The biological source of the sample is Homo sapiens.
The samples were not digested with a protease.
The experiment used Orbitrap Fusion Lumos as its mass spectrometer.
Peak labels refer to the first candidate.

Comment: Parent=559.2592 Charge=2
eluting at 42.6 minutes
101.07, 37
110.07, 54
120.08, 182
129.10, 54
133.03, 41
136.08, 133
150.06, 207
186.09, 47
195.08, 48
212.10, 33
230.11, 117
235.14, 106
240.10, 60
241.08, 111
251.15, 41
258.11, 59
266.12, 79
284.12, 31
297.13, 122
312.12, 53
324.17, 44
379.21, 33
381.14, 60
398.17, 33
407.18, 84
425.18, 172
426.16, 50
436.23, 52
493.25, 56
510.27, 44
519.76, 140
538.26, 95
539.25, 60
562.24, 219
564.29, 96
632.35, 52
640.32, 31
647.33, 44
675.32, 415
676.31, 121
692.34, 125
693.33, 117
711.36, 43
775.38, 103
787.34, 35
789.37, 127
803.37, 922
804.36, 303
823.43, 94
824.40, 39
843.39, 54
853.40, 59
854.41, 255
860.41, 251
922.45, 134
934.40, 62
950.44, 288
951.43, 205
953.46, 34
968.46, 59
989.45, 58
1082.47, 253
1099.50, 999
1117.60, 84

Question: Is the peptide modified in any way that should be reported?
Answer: No, there is none to report.

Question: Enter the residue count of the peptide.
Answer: 9 residues long.

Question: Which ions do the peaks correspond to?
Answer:
* 101.07 = a1
* 110.07 = Imm-H
* 120.08 = Imm-F
* 150.06 = y1
* 186.09 = internal AN
* 230.11 = a2
* 240.10 = b2-18
* 241.08 = b2-17
* 251.15 = internal IH
* 258.11 = b2
* 266.12 = internal HQ
* 297.13 = y2
* 312.12 = b3-17
* 379.21 = internal IHQ
* 407.18 = y3-18
* 425.18 = y3
* 426.16 = b4-17
* 436.23 = internal ANIH
* 493.25 = internal NIHQ
* 538.26 = b5-18
* 539.25 = b5-17
* 562.24 = y4
* 675.32 = y5
* 676.31 = b6-17
* 693.33 = b6
* 789.37 = y6
* 803.37 = b7-18
* 804.36 = b7-17
* 843.39 = y7-17
* 860.41 = y7
* 950.44 = b8-18
* 951.43 = b8-17
* 968.46 = b8
* 989.45 = y8

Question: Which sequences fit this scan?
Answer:
- QEANIHQFM, probability 0.99